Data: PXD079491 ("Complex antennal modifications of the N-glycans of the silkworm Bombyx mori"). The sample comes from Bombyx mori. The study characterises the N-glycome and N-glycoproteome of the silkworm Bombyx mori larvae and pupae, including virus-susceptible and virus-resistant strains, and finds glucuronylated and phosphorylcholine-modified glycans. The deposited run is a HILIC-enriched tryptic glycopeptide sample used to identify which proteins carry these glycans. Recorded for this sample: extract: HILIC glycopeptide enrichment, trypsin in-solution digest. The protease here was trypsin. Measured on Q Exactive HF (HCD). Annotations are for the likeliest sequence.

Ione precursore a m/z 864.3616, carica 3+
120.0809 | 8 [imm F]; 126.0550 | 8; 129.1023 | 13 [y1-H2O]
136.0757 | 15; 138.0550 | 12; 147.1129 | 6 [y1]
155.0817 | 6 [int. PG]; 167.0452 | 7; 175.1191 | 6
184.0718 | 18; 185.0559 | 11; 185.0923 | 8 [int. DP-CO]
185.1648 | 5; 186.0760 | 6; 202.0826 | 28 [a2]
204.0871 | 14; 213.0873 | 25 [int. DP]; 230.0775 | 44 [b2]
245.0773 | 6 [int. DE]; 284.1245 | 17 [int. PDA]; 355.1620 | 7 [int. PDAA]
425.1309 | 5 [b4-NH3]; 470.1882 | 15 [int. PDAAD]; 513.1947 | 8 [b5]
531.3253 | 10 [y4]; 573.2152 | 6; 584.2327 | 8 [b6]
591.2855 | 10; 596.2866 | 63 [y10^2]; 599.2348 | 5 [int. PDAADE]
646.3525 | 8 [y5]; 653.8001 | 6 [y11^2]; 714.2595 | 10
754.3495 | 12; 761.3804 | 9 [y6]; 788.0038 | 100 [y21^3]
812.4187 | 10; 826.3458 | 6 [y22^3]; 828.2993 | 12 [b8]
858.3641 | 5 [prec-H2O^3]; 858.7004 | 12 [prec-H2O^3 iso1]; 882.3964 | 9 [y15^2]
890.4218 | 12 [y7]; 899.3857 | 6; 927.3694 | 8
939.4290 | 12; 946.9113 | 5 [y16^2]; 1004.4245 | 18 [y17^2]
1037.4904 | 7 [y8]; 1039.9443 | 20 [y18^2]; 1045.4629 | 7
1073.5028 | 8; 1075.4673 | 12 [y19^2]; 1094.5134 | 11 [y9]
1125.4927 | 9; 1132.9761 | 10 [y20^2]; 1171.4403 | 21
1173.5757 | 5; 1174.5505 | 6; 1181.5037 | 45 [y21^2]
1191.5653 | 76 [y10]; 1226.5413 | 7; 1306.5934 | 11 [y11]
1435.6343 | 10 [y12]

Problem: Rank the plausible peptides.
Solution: NDPDAADEDNVEDPGFEDDKQQK (confidence 0.99)